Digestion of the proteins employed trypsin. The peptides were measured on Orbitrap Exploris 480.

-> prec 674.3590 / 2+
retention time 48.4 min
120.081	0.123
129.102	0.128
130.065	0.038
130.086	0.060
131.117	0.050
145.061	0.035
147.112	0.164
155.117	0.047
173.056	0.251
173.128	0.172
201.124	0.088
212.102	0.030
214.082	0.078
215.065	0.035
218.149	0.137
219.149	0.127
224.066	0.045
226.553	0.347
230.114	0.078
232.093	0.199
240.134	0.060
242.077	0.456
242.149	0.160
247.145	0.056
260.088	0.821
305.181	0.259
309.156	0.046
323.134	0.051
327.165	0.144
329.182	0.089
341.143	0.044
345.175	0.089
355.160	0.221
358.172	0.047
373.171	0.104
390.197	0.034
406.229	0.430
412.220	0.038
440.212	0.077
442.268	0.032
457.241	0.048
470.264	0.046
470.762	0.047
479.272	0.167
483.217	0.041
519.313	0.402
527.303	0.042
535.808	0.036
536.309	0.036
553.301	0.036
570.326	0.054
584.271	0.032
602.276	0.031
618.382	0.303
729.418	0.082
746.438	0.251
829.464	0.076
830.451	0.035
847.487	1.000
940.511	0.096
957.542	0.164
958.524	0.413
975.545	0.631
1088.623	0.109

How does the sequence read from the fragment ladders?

A precursor at m/z 674.3590 with charge 2+ means a neutral mass of 1346.703 Da.

The y series is read from the C-terminus and starts from water plus a proton (19.018):
y1 147.112: +128.094 = K
y2 218.149: +71.037 = A
y3 305.181: +87.032 = S
y4 406.229: +101.048 = T
y5 519.313: +113.084 = L/I
y6 618.382: +99.069 = V
y7 746.438: +128.056 = Q
y8 847.487: +101.049 = T
y9 975.545: +128.058 = Q
y10 1088.623: +113.078 = L/I
Gap between the last y ion and the whole peptide (MH+): 259.09 = a gap that could be C(+57.02) + V, or M + Q

Reading from the N-terminal end, the b series starts at a proton (1.007):
b2 173.056: +172.049 = a gap that could be D + G
b3 260.088: +87.032 = S
b4 373.171: +113.083 = L/I
b6 602.276: +229.105 = a gap that could be Q + T

Sequence with mass gaps: (172.049 Da)SLQTQVLTSAK. Leu and Ile weigh the same, so both are written L.

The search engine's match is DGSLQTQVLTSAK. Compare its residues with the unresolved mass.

Gap 172.049 -> DG (172.048)
Its calculated mass is 1346.704 Da, and the precursor gives 1346.703.

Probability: 99%
Fragment annotation:
m/z 129.10: y1-H2O
m/z 130.09: y1-NH3
m/z 145.06: a2
m/z 147.11: y1
m/z 173.06: b2
m/z 201.12: y2-NH3
m/z 212.10: internal QT-H2O
m/z 218.15: y2
m/z 230.11: internal QT
m/z 232.09: a3
m/z 242.08: b3-H2O
m/z 242.15: internal LQ
m/z 260.09: b3
m/z 305.18: y3
m/z 329.18: internal SLQ
m/z 345.18: a4
m/z 355.16: b4-H2O
m/z 358.17: internal QTQ
m/z 373.17: b4
m/z 406.23: y4
m/z 442.27: internal TQVL
m/z 457.24: internal QTQV
m/z 479.27: y9-H2O++
m/z 483.22: b5-H2O
m/z 519.31: y5
m/z 535.81: y10-H2O++
m/z 536.31: y10-NH3++
m/z 584.27: b6-H2O
m/z 602.28: b6
m/z 618.38: y6
m/z 729.42: y7-NH3
m/z 746.44: y7
m/z 847.49: y8
m/z 957.54: y9-H2O
m/z 958.52: y9-NH3
m/z 975.55: y9
m/z 1088.62: y10